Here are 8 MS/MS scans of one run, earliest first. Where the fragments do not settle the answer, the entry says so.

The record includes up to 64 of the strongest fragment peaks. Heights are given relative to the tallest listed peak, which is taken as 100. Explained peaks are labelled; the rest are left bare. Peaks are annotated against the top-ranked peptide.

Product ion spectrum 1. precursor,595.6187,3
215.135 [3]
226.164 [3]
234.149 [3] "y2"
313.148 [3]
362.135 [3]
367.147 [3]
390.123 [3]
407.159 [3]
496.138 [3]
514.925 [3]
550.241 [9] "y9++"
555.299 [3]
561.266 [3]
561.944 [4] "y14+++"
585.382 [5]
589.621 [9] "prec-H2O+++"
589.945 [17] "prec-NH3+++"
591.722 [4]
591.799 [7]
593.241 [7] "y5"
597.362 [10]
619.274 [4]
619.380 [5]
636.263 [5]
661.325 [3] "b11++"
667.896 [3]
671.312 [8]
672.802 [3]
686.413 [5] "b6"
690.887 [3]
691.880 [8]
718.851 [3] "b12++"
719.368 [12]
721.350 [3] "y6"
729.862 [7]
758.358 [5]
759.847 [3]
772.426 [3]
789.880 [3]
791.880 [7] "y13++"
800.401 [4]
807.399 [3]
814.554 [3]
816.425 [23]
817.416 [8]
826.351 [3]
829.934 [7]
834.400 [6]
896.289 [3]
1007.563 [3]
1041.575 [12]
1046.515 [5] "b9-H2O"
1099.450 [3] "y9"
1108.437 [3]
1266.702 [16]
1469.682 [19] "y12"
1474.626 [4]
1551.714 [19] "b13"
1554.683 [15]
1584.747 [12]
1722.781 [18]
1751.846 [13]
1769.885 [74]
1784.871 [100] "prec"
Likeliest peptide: TTIKEISM[Dioxidation]QKEDDSK
How sure: 90%
Mass error: -9.3 ppm
Protein: Desmoplakin (DSP, P15924)
Observed mass: 1783.834 Da

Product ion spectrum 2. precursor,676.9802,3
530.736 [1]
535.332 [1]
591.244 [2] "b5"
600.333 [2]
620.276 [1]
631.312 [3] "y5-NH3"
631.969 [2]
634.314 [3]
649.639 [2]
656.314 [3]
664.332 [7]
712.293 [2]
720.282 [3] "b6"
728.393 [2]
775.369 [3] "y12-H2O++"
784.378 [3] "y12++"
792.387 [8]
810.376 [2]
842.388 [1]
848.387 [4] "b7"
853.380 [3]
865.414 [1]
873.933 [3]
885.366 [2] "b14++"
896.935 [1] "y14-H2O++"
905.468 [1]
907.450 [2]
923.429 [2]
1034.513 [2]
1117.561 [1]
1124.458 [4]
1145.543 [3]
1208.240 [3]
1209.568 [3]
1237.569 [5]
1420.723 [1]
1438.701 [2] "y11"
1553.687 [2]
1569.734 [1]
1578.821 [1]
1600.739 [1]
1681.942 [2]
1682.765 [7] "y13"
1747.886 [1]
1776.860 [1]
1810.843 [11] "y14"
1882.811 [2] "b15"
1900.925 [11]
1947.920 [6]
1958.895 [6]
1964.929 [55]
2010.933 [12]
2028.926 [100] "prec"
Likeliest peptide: AM[Oxidation]KDEEKM[Dioxidation]ELQEMQLK
How sure: 25%
Other candidates: AM[Oxidation]KDEEKMELQEM[Dioxidation]QLK [5%]; AM[Oxidation]KDEEKMEIQEM[Dioxidation]QLK [5%]
Observed mass: 2027.919 Da

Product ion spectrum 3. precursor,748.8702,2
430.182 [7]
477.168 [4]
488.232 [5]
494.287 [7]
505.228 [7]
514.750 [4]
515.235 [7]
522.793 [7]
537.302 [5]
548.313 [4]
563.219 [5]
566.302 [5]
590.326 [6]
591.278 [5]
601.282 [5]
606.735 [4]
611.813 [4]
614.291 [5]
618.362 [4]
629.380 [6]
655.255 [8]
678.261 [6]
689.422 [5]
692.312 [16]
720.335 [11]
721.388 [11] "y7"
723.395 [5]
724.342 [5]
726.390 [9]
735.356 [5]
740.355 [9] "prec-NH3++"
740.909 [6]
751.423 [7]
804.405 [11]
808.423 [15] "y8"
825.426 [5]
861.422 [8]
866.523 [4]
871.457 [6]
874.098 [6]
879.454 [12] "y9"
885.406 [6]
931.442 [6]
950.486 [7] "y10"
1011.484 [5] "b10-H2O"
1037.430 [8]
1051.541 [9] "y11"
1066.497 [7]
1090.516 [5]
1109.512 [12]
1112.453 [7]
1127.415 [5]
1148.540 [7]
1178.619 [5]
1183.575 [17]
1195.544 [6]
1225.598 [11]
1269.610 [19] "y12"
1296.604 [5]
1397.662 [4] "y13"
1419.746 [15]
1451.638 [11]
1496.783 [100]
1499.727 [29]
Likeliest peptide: VQW[Dioxidation]TAASGPVTGYK
How sure: 90%
Mass error: -3.2 ppm
Protein: Collagen alpha-1(VII) chain (COL7A1, Q02388)
Observed mass: 1495.726 Da

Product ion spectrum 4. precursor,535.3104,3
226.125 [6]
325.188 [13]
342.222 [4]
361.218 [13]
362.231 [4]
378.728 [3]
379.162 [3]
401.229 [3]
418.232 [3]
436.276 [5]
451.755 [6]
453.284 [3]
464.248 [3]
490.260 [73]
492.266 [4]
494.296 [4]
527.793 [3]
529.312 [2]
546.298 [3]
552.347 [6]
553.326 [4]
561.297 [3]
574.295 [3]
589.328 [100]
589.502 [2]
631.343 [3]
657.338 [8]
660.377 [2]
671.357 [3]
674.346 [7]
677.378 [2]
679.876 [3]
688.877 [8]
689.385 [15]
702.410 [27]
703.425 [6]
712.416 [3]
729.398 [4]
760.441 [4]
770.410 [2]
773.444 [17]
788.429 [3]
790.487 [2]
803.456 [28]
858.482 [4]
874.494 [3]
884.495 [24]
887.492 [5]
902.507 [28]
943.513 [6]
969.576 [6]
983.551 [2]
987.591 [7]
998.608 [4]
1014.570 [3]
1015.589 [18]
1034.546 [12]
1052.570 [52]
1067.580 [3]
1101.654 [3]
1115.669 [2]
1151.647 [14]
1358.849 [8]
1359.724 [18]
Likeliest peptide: not identified
Observed mass: 1602.909 Da

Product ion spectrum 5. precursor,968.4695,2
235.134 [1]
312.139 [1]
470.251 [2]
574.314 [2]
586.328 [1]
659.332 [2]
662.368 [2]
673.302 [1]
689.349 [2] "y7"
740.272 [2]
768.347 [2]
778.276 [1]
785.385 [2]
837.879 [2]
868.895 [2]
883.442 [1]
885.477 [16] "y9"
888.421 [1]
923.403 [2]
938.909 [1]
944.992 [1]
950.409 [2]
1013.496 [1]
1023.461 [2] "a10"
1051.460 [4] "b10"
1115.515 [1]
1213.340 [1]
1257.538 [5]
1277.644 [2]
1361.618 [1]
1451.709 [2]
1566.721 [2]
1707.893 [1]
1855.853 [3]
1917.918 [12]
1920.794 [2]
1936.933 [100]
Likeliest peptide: GLLSDSM[Dioxidation]TDVPVDTGVAAR
How sure: 35%
Observed mass: 1934.924 Da

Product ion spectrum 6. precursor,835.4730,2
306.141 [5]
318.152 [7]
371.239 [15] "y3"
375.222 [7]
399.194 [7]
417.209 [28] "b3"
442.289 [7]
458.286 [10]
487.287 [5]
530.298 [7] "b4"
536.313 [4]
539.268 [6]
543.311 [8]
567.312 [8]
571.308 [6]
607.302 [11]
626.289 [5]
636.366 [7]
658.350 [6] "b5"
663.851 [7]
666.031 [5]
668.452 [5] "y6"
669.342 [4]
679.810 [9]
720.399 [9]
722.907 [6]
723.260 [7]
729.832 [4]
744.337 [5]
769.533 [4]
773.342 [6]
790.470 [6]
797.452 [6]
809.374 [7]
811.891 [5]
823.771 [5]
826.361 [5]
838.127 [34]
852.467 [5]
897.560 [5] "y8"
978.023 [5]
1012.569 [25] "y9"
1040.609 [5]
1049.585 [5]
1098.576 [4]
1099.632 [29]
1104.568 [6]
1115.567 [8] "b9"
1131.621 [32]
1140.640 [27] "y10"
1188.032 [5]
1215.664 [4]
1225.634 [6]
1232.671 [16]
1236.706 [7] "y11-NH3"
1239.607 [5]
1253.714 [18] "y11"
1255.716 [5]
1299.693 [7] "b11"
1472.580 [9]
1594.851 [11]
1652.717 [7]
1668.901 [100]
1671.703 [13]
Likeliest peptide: VW[Dioxidation]VLQDQTLIAVPR
How sure: 85%
Mass error: +6.9 ppm
Protein: Interleukin-36 alpha (IL36A, Q9UHA7)
Observed mass: 1668.931 Da

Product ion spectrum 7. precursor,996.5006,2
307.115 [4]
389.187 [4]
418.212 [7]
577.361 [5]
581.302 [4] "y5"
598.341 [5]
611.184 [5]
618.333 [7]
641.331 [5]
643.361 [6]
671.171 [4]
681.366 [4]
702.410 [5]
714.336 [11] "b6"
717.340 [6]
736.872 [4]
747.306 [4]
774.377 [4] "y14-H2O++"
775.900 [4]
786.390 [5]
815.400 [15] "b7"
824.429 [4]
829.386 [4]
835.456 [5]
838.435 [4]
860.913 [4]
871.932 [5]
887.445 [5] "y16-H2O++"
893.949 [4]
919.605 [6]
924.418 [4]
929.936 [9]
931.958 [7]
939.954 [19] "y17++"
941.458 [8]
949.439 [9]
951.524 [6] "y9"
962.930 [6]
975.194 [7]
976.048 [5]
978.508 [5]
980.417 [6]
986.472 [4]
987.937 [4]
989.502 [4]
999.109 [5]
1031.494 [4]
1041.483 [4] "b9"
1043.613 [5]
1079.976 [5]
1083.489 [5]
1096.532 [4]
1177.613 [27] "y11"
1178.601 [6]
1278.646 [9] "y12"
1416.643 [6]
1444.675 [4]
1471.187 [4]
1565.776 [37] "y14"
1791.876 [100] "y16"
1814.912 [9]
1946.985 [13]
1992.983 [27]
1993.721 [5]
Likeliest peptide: LSPEPW[Trp->Kynurenin]TPETGLVTDAFK
How sure: 40%
Observed mass: 1990.987 Da

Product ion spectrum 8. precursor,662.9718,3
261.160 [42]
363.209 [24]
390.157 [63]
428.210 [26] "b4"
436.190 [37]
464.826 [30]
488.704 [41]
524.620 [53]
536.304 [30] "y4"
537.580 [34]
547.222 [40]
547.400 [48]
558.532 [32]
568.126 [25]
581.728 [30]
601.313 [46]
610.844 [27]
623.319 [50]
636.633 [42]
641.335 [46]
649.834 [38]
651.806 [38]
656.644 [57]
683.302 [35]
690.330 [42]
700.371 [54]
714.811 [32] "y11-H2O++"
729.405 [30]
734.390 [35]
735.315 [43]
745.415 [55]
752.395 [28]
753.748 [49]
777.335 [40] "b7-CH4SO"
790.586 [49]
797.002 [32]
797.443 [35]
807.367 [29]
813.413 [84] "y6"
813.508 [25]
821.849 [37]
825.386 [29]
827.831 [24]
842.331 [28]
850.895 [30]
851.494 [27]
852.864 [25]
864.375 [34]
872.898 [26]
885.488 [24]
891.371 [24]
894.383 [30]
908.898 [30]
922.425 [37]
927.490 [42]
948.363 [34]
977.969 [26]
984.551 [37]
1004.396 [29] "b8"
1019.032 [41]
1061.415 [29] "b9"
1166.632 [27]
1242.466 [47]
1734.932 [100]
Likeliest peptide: IAQDLEM[Oxidation]YGINYFEIK with an aluminium ion in place of three protons (+23.958 Da); the site is not settled
How sure: 40%
Observed mass: 1985.894 Da

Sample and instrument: Sample: Homo sapiens. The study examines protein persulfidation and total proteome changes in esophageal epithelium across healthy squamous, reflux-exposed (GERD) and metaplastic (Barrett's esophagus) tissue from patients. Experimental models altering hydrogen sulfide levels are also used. Recorded for this sample: material: esophageal biopsy. The peptides result from digestion with trypsin. Spectra were acquired on timsTOF Pro 2.